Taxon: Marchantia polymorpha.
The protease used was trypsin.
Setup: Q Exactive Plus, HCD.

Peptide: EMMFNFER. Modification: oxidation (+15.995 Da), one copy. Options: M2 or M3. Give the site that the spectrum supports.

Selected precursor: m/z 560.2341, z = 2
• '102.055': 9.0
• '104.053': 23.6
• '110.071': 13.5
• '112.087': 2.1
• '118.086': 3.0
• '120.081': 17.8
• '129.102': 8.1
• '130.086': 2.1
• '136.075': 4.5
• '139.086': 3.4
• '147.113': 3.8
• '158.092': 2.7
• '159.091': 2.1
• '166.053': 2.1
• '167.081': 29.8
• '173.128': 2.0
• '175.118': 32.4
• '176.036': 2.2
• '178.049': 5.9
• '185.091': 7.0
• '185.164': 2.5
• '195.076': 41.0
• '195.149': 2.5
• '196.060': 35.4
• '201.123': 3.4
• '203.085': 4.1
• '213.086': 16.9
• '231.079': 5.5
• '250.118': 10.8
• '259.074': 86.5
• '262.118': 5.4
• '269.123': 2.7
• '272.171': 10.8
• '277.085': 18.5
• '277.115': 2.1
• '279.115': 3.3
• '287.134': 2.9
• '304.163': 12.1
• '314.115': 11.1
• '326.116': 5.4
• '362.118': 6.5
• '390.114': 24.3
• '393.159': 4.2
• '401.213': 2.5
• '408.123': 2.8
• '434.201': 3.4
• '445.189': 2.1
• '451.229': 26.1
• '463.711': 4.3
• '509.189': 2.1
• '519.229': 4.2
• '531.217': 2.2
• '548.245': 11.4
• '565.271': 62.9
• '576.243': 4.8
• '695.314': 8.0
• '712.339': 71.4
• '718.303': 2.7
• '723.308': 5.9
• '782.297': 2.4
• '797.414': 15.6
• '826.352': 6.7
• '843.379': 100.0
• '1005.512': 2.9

A modification at M2 accounts for b2 at 277.085 and y6 at 843.379, whereas one at M3 does not. Result: site M2, EM[+15.9949]MFNFER.

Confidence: very strong
Labelled peaks: a1 (102.055), imm M (104.053), imm R-NH3 (112.087), imm F (120.081), y1-NH3 (158.092), y1 (175.118), b2-CH4SO (213.086), b2-H2O (259.074), int. FN (262.118), b2 (277.085), int. FE (277.115), int. MF (279.115), y2-NH3 (287.134), y2 (304.163), b3-H2O (390.114), int. MFN (393.159), b3 (408.123), y3-NH3 (434.201), y3 (451.229), y4-NH3 (548.245), y4 (565.271), y5-NH3 (695.314), y5 (712.339), y6-NH3 (826.352), y6 (843.379)